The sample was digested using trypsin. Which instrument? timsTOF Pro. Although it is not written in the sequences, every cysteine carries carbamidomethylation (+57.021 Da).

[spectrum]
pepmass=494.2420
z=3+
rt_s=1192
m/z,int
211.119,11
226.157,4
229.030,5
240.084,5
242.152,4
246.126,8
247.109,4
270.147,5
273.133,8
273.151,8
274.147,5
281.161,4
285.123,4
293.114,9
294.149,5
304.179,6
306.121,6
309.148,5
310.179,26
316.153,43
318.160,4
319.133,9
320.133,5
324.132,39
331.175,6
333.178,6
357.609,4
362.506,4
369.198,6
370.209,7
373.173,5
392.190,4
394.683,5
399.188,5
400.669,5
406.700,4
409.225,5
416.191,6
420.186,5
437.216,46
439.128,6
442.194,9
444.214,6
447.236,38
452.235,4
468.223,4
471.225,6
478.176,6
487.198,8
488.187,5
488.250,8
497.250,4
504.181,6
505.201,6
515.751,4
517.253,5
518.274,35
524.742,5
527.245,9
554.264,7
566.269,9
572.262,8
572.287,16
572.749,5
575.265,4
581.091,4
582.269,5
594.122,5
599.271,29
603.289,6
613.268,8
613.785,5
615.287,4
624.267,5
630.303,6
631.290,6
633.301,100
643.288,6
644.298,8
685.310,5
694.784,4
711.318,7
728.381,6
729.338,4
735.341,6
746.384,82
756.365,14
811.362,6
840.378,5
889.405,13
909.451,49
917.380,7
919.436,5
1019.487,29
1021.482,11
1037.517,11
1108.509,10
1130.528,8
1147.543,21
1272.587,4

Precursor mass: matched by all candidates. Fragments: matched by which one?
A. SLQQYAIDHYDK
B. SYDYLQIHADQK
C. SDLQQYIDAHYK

Best fit: C
Compare the matched b and y ions: 1 for A, 0 for B and 11 for C.

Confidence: firm
Fragment annotation: 242.152 -> LQ internal, 310.179 -> y2+, 316.153 -> b3+, 324.132 -> DAH internal, 370.209 -> LQQ internal, 437.216 -> IDAH internal, 444.214 -> b4+, 447.236 -> y3+, 487.198 -> DAHY internal, 518.274 -> y4+, 554.264 -> b5-H2O+, 572.262 -> b5+, 615.287 -> y5-H2O+, 633.301 -> y5+, 728.381 -> y6-H2O+, 735.341 -> b6+, 746.384 -> y6+, 909.451 -> y7+, 1019.487 -> y8-H2O+, 1037.517 -> y8+, 1147.543 -> y9-H2O+